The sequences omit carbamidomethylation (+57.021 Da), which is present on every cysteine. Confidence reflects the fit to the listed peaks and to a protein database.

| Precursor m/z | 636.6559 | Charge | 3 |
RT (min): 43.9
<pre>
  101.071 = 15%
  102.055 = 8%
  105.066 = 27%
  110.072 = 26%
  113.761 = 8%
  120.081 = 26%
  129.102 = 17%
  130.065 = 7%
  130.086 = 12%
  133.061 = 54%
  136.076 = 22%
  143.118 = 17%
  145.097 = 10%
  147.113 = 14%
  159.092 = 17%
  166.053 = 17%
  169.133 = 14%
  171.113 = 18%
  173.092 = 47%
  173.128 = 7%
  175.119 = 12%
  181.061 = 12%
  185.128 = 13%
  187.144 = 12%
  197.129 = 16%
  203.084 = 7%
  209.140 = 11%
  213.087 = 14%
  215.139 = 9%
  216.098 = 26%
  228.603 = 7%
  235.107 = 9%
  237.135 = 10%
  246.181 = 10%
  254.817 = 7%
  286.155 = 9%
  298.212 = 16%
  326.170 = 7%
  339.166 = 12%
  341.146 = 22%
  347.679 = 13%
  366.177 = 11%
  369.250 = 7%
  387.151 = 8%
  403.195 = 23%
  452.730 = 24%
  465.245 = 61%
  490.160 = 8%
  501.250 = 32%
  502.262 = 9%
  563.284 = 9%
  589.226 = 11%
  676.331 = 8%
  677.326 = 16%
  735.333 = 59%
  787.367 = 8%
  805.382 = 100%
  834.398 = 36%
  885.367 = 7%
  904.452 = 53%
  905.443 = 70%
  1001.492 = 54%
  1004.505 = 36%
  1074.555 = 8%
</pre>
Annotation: 147.113 [y1 +K], 246.181 [y2 +V], 563.284 [y5 +DAM], 735.333 [y7 +GD], 834.398 [y8 +V], 905.443 [y9 +A], 1004.505 [y10 +V], 237.135 [b2 +HV], 366.177 [b3 +E], 465.245 [b4 +V], 677.326 [b6 +PD], 339.166 [b6++], 805.382 [b7 +Q], 403.195 [b7++], 904.452 [b8 +V], 452.730 [b8++], 502.262 [b9++ +V], 1074.555 [b10 +A], 129.102 [y1-H2O], 130.086 [y1-NH3], 787.367 [b7-H2O], 209.140 [a2], 143.118 [int(VA-CO)], 169.133 [int(VP-CO)], 171.113 [int(VA)], 197.129 [int(VP)], 203.084 [int(AM)], 213.087 [int(PD)], 326.170 [int(EVP)], 341.146 [int(PDQ)], 369.250 [int(VVAV)], 387.151 [int(VGDD)], 101.071 [Q immonium], 102.055 [E immonium], 110.072 [H immonium]
Leading candidate: HVEVPDQVVAVGDDAMVK
Conf.: high, 99%
Chemical formula: C82H134N22O28S; Theoretical neutral mass: 1906.9459 Da; Mass error: +0.0 ppm; Matched intensity: 61%; Backbone bonds with an ion: 12 of 17; From protein: Small ribosomal subunit protein bS1 (rpsA, P9WH43); Position in protein: 330-347; Protein's organism: Mycobacterium tuberculosis; Measured neutral mass: 1906.946 Da

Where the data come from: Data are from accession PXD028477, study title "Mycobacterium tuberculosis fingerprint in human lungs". The study covers Homo sapiens and Mycobacterium tuberculosis H37Rv. Recorded for this sample: material: exhaled breath condensate; extract: total protein, trypsin digest. The digestion used trypsin. Which instrument? Q Exactive HF-X.